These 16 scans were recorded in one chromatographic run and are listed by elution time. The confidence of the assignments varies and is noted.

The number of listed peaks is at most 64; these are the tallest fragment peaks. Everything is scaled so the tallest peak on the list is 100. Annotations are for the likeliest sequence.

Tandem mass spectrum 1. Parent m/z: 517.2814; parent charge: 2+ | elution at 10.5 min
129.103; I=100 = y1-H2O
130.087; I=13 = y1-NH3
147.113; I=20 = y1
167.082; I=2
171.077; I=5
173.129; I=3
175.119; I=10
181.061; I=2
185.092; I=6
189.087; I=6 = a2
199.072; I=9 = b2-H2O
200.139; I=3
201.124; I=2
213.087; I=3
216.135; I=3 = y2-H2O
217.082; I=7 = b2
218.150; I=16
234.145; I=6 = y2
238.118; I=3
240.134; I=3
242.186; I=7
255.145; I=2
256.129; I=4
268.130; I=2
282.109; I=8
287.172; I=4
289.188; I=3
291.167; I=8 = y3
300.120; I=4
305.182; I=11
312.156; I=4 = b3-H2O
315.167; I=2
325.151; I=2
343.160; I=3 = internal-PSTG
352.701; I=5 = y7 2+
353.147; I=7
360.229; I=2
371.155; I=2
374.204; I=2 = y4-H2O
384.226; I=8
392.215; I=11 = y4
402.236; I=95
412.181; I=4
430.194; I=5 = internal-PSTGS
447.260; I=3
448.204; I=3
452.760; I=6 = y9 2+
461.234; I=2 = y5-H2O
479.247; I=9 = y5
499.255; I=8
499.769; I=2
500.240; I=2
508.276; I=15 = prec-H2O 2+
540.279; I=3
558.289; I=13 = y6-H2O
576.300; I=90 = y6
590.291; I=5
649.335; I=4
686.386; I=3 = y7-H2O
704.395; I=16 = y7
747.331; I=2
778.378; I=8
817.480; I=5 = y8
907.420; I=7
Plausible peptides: {"ESLKPSTGSK": "very high"}
Matched intensity: 57%
Backbone bonds with an ion: 9 of 9
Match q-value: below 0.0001
Precursor neutral mass: 1032.548 Da
Likely co-fragmented peptide: KEEAMSAAAK, 2+, precursor 518.26. Ions: y2 at 218.150; y3 at 289.188; y5 at 447.260; y7 at 649.335; b7 at 747.331; y8 at 778.378; y9 at 907.420

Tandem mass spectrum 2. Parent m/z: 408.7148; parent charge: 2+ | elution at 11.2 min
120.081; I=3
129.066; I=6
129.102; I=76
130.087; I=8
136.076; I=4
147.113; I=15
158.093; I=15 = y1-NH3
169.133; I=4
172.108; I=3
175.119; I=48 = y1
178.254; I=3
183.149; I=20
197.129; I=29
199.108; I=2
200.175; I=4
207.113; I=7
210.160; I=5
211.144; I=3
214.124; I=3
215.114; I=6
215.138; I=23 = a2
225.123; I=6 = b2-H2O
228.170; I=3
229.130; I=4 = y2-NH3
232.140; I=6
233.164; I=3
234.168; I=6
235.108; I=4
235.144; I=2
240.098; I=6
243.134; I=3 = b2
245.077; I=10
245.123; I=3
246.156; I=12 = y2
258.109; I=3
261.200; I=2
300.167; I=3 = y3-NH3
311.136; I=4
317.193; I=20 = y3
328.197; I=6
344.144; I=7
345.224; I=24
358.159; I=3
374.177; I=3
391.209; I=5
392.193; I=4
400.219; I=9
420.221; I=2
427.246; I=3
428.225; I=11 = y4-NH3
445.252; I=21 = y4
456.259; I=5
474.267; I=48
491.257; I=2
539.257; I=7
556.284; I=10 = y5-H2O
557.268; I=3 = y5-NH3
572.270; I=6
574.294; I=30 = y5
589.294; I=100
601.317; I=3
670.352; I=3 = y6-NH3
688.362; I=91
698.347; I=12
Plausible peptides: {"ELEQAAR": "very high"}
Matched intensity: 26%
Backbone bonds with an ion: 5 of 6
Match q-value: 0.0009
Precursor neutral mass: 815.415 Da
Likely co-fragmented peptide: KVDELGR, 2+, precursor 408.73. Ions: b2 at 228.170; y2 at 232.140; y3 at 345.224; y4 at 474.267; y5 at 589.294; y6 at 688.362

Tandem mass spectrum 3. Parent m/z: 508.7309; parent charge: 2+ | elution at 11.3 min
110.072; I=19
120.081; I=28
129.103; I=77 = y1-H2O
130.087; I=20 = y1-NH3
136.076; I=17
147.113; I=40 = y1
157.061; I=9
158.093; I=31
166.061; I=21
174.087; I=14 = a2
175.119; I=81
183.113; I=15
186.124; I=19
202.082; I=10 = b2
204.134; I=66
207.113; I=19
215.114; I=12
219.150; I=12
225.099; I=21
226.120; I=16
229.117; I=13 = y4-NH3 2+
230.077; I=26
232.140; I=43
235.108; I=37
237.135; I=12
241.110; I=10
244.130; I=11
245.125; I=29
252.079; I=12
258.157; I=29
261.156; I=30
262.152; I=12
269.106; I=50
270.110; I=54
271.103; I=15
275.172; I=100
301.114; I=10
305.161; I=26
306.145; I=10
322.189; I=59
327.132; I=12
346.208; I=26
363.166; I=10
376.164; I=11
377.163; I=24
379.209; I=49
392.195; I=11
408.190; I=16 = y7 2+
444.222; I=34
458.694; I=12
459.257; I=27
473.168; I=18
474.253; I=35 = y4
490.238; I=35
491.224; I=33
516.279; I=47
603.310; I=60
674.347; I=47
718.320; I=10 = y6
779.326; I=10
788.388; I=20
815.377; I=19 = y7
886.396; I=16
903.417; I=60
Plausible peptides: {"NSPEDPTEK": "high"}
Matched intensity: 14%
Backbone bonds with an ion: 4 of 8
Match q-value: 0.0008
Precursor neutral mass: 1015.447 Da

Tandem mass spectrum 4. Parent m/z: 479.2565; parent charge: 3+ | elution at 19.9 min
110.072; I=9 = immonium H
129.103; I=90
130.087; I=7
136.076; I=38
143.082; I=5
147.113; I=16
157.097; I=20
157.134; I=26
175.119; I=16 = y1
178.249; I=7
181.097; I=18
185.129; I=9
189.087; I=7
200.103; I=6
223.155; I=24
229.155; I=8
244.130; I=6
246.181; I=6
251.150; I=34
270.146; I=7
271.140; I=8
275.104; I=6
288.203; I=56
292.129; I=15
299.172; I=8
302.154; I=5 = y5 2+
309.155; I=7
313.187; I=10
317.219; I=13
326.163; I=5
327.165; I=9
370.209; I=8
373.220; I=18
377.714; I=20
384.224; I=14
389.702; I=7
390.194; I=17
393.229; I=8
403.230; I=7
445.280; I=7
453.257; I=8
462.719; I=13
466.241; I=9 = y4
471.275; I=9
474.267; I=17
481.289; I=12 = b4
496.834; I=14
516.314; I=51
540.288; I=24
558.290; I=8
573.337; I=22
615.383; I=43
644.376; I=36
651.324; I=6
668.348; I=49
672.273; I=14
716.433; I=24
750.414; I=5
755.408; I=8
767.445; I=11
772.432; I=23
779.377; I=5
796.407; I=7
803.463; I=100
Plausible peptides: {"RPNLPPASHGSFR": "high"}
Matched intensity: 5%
Backbone bonds with an ion: 4 of 12
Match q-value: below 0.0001
Precursor neutral mass: 1434.748 Da
Likely co-fragmented peptide: ALQAVTPTR, 2+, precursor 478.78. Ions: b2 at 185.129; b3 at 313.187; y3 at 373.220; b4 at 384.224; y4 at 474.267; y5 at 573.337; y6 at 644.376; y7 at 772.432

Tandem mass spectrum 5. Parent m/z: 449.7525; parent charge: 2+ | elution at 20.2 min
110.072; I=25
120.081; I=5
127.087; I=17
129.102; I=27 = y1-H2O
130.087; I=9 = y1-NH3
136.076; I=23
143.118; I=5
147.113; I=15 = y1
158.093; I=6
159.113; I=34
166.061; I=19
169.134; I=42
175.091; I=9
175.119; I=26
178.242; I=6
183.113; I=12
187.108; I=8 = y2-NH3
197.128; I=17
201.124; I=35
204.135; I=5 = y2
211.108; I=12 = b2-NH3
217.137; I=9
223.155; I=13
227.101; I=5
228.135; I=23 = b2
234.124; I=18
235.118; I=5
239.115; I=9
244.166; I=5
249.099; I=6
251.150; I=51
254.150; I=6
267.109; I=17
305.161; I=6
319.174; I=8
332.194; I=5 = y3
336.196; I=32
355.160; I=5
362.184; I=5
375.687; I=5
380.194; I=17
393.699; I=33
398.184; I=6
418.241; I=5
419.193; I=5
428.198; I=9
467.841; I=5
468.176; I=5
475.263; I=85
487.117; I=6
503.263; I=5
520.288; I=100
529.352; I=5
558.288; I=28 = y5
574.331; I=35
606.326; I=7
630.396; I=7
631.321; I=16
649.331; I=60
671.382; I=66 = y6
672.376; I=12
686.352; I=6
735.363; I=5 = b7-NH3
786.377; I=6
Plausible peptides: {"VQLPEQGK": "very high"}
Matched intensity: 18%
Backbone bonds with an ion: 5 of 7
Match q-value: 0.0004
Precursor neutral mass: 897.490 Da

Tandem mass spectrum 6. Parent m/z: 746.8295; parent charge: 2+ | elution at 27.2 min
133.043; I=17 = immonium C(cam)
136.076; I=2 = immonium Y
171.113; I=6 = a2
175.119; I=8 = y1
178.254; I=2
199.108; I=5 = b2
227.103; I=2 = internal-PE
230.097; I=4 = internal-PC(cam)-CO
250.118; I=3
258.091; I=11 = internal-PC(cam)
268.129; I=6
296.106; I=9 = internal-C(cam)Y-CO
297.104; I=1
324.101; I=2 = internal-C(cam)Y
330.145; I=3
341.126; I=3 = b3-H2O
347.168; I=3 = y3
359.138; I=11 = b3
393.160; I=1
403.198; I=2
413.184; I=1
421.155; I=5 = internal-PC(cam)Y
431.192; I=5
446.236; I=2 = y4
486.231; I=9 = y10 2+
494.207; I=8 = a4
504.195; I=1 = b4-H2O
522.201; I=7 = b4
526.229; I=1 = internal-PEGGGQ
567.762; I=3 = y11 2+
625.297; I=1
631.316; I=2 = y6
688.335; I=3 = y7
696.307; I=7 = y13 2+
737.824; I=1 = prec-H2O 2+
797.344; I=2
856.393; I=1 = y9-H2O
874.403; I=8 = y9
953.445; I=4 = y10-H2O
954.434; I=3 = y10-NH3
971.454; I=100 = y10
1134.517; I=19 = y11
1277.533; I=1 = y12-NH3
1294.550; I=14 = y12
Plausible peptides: {"TPC(cam)YPEGGGQVGDR": "very high"}
Matched intensity: 90%
Backbone bonds with an ion: 10 of 13
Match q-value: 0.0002
Precursor neutral mass: 1491.644 Da

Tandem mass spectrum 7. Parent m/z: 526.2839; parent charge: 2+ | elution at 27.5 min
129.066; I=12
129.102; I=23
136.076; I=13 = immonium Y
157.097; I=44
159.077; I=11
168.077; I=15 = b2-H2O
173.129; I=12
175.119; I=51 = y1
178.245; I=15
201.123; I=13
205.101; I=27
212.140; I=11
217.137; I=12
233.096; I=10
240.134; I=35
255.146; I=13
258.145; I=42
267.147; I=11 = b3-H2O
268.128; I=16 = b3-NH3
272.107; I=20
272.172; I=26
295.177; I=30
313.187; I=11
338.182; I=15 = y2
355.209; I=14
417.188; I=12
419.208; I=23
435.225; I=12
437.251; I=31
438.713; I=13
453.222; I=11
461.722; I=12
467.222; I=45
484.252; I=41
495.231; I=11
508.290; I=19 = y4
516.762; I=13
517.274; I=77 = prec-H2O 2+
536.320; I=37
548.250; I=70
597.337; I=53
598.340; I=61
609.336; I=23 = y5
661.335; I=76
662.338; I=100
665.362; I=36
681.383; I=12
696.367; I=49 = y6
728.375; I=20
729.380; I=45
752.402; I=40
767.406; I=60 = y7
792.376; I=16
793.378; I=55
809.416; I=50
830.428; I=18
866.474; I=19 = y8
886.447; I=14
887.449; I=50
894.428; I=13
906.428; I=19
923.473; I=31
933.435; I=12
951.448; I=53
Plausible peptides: {"QGVASTGLYR": "high"}
Matched intensity: 20%
Backbone bonds with an ion: 7 of 9
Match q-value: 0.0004
Precursor neutral mass: 1050.553 Da
Likely co-fragmented peptide: VGTMIEM(ox)PR, 2+, precursor 525.26. Ions: b2 at 157.097; b3 at 258.145; y2 at 272.172; y3 at 419.208; y4 at 548.250; y5 at 661.335; y6 at 792.376

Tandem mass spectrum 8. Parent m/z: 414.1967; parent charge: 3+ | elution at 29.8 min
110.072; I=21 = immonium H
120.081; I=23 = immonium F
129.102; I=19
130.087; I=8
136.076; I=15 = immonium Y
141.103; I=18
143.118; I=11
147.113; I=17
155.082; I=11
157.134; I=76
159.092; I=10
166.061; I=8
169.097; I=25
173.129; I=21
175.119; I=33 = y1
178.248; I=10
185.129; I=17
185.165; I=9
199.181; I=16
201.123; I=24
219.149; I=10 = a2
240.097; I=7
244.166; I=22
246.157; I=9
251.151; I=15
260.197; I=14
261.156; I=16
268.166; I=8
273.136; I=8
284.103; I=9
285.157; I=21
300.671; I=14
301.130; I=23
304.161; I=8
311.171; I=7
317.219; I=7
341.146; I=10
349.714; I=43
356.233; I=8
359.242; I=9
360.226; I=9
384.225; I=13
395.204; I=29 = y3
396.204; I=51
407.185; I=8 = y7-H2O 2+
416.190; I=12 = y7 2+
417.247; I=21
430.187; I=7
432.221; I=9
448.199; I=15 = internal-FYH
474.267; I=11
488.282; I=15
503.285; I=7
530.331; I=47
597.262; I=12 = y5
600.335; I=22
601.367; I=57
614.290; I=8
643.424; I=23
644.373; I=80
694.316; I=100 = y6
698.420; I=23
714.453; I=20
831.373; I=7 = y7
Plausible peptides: {"VFYHPSDYGR": "very high"}
Matched intensity: 22%
Backbone bonds with an ion: 5 of 9
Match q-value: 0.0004
Precursor neutral mass: 1239.568 Da
Likely co-fragmented peptide: AIGLNVGGK, 2+, precursor 414.75. Ions: y1 at 147.113; b2 at 185.129; y3 at 261.156; y4 at 360.226; y5 at 474.267; y7 at 644.373

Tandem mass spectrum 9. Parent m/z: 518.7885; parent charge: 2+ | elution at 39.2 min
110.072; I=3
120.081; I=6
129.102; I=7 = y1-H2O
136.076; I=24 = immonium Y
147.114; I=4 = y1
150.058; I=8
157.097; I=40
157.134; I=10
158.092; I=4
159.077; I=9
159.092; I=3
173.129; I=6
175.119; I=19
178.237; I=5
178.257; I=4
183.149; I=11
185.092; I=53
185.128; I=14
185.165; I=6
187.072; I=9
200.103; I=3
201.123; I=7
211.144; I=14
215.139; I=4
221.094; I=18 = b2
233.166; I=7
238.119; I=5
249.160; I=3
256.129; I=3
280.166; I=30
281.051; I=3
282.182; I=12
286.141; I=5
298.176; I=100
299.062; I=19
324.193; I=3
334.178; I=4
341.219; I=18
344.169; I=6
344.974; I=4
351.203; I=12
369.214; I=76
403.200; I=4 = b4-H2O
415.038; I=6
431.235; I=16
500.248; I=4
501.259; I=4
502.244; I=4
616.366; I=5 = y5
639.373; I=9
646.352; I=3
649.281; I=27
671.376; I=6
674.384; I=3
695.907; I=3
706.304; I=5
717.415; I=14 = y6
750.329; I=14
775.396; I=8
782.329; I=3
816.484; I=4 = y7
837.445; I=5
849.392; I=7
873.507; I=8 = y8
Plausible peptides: {"YGVTVEQIK": "high"}
Matched intensity: 11%
Backbone bonds with an ion: 5 of 8
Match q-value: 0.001
Precursor neutral mass: 1035.562 Da

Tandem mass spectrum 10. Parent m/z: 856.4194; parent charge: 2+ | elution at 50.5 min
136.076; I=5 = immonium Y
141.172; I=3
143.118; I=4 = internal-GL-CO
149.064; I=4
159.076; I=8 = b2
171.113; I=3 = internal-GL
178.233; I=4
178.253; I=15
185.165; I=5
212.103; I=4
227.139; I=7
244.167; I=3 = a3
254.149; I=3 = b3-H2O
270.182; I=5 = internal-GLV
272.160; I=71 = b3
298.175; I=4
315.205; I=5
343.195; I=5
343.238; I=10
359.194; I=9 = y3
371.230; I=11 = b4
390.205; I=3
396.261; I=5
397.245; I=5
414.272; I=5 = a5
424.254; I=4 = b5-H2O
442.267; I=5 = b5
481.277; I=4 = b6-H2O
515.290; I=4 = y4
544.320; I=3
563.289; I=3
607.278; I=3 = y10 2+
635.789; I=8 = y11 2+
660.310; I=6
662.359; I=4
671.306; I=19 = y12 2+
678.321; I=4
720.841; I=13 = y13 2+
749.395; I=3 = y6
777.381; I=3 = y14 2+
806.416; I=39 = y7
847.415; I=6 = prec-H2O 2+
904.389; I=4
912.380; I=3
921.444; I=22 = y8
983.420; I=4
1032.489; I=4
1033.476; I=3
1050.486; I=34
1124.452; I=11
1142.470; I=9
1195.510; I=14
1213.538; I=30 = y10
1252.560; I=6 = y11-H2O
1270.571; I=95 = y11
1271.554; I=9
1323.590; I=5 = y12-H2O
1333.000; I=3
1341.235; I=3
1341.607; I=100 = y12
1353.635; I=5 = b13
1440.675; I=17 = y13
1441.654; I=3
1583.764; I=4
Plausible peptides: {"TGLVAGYEDGSFRPDK": "very high"}
Matched intensity: 71%
Backbone bonds with an ion: 10 of 15
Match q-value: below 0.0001
Precursor neutral mass: 1710.824 Da

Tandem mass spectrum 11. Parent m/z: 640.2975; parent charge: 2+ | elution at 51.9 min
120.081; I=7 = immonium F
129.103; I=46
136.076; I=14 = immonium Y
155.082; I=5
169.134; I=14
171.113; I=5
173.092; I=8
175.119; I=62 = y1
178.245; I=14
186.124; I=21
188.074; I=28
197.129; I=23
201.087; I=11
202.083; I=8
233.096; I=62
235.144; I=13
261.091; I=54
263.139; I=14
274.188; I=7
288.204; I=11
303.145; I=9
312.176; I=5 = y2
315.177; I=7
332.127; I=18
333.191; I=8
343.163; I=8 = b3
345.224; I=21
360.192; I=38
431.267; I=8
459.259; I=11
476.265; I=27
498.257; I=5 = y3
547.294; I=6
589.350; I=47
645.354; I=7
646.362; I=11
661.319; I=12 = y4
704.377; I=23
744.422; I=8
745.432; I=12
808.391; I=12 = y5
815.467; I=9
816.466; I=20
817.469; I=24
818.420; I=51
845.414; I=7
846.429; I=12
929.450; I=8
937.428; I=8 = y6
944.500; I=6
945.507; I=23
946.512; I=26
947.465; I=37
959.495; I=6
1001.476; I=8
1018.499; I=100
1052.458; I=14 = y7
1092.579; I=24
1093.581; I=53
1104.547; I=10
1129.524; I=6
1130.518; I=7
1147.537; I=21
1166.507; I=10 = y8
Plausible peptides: {"INDEFYWHR": "high"}
Matched intensity: 13%
Backbone bonds with an ion: 8 of 8
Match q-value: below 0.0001
Precursor neutral mass: 1278.580 Da
Likely co-fragmented peptide: MEAENDLMAVR, 2+, precursor 639.80. Ions: b2 at 261.091; y2 at 274.188; b3 at 332.127; y3 at 345.224; y4 at 476.265; y5 at 589.350; y6 at 704.377; y7 at 818.420; y8 at 947.465; y9 at 1018.499; y10 at 1147.537

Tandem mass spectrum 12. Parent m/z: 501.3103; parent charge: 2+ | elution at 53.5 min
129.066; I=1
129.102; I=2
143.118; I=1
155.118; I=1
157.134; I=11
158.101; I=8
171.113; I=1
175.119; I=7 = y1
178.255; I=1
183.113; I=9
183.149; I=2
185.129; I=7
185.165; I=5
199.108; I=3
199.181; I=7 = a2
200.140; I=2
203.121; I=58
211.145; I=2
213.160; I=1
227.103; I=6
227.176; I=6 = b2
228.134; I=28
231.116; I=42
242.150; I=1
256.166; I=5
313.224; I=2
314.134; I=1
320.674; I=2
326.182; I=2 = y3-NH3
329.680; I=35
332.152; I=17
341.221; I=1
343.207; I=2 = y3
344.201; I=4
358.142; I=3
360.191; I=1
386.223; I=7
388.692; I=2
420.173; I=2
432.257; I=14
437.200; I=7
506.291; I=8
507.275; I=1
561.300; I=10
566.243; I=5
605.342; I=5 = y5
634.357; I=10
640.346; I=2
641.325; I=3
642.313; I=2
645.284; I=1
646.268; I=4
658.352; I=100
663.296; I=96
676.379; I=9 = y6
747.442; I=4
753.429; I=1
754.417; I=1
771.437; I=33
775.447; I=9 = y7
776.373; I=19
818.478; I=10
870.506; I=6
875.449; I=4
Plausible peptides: {"LLVAVYPAR": "high"}
Matched intensity: 7%
Backbone bonds with an ion: 5 of 8
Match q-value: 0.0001
Precursor neutral mass: 1000.606 Da
Likely co-fragmented peptide: MVLPESLGR, 2+, precursor 501.28. Ions: b2 at 231.116; b3 at 344.201; y4 at 432.257; y5 at 561.300; y6 at 658.352; y7 at 771.437; y8 at 870.506

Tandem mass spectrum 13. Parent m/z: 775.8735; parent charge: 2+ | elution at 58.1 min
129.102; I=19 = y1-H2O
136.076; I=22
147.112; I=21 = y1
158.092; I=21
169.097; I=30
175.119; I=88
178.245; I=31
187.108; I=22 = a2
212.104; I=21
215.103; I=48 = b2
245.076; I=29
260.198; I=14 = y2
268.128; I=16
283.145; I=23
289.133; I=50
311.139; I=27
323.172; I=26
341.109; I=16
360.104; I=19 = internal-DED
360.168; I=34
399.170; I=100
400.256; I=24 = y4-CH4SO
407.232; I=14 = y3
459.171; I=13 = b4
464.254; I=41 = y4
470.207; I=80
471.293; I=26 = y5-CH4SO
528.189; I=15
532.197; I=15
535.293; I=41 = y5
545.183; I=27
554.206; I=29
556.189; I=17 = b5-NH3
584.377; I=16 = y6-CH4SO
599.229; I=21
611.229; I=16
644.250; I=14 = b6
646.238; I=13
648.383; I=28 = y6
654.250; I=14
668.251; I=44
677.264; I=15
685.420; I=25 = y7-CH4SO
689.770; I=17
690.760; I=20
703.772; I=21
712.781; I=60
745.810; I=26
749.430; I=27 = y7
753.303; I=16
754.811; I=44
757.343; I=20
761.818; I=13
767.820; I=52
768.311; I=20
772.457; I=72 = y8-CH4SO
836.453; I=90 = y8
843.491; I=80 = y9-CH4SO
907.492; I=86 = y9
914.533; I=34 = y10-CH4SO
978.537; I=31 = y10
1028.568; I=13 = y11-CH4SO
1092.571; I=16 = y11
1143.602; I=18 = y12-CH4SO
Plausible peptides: {"VDEDNAASTLAGM(ox)IK": "very high"}
Matched intensity: 44%
Backbone bonds with an ion: 12 of 14
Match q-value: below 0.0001
Precursor neutral mass: 1549.732 Da

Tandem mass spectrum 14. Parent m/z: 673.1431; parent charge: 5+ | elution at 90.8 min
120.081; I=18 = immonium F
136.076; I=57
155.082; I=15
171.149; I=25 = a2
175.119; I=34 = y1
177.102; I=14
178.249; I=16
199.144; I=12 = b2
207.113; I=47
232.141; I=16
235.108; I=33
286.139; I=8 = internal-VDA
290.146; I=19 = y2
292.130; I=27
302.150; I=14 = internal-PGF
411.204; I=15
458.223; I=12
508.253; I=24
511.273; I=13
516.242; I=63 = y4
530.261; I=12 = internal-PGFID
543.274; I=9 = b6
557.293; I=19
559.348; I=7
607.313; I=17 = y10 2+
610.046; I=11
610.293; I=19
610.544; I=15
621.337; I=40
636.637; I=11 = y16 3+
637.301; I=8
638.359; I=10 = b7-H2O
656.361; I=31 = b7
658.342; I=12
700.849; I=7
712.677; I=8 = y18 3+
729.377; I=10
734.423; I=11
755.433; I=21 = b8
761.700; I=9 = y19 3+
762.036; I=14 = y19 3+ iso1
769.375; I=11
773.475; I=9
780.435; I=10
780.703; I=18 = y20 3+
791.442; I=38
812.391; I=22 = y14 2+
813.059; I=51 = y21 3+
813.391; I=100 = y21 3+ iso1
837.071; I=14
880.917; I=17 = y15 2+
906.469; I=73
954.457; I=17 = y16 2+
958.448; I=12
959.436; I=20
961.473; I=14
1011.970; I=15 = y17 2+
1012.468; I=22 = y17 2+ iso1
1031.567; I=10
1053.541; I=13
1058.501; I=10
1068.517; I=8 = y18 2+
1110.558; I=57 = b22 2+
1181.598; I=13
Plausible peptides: {"VVDATGLVVAPGFIDFHSHADAELLRDPEDR": "very high"}
Matched intensity: 49%
Backbone bonds with an ion: 17 of 30
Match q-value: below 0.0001
Precursor neutral mass: 3360.679 Da
Likely co-fragmented peptide: YAGFDGIIFEGR, 2+, precursor 672.83. Ions: y2 at 232.141; b2 at 235.108; b3 at 292.130; y4 at 508.253; y5 at 621.337; y6 at 734.423; y7 at 791.442; y8 at 906.469; y9 at 1053.541; y11 at 1181.598

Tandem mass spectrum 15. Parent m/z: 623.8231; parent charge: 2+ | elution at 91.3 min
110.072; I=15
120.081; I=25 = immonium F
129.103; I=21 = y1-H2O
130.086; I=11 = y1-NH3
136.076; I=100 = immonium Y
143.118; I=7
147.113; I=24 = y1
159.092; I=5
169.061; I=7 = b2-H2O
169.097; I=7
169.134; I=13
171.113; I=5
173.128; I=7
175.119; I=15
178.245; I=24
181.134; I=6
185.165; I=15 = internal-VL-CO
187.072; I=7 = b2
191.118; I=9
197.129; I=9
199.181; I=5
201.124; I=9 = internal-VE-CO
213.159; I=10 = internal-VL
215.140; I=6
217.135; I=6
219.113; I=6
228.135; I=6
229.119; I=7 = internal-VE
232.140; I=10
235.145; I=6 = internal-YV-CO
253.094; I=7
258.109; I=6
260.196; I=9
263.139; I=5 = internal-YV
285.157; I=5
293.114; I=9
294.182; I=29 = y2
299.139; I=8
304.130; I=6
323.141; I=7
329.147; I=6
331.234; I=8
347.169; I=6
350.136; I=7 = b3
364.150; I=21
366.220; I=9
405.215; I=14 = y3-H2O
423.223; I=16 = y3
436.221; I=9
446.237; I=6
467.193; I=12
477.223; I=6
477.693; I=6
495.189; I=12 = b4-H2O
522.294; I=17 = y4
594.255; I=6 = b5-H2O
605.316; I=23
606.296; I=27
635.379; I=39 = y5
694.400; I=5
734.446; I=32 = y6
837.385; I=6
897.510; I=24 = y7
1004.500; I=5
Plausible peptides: {"EGYYVLVEFK": "very high"}
Matched intensity: 54%
Backbone bonds with an ion: 8 of 9
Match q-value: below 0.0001
Precursor neutral mass: 1245.632 Da

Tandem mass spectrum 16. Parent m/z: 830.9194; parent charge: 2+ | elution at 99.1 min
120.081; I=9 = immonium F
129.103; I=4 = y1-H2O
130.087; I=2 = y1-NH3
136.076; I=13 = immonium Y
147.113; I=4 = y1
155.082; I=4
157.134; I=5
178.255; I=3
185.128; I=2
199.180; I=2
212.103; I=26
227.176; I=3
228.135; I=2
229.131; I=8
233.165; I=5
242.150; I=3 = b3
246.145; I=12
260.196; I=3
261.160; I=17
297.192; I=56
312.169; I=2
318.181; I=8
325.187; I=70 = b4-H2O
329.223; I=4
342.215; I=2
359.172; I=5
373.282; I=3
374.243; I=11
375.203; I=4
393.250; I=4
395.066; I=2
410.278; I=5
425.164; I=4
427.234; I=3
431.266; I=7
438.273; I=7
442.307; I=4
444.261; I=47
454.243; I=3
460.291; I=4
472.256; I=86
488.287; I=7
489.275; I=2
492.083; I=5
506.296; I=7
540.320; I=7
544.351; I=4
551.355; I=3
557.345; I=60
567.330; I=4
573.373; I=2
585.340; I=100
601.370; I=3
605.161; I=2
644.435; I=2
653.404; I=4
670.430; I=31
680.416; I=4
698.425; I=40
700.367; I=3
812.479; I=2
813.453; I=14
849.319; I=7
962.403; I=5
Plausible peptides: {"AGITAEDFYQAYLAK": "low"}
Precursor neutral mass: 1659.824 Da

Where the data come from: Sample origin: Moorella thermoacetica ATCC 39073. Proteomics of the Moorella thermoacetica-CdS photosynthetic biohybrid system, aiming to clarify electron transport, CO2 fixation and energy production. Sample details: strain: ATCC 39073. The digestion used trypsin. Mass spectrometer: Orbitrap Fusion Lumos. Fragmentation method: HCD.